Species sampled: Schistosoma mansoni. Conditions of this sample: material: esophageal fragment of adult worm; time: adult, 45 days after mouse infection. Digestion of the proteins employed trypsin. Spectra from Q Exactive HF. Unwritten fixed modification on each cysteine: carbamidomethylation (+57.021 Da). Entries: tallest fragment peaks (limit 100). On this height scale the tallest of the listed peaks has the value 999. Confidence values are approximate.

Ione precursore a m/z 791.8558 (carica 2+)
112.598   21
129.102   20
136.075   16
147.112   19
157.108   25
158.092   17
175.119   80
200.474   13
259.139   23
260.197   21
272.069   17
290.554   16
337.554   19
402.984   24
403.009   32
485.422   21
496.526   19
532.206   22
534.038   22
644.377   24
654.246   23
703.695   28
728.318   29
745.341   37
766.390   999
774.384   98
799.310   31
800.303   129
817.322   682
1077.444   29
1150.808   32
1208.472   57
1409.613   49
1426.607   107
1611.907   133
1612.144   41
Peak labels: 136.075 -> imm Y, 157.108 -> y_1-H2O, 158.092 -> y_1-NH3, 175.119 -> y_1, 259.139 -> y_2-NH3, 766.390 -> y_6, 799.310 -> b_7-H2O, 800.303 -> b_7-NH3, 817.322 -> b_7, 1077.444 -> b_9, 1208.472 -> b_10, 1426.607 -> y_12
Likeliest peptide: RPSSNCDPYMVTR
Confidence: 90%
Competing matches: none
Modified residues: only the fixed ones
Theoretical neutral mass: 1581.7028 Da
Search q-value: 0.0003
Protein match: Glutamine synthetase (G4V9E4)
Species: Schistosoma mansoni
Order taken from the database: P2-D7, P8-Y9, V11-T12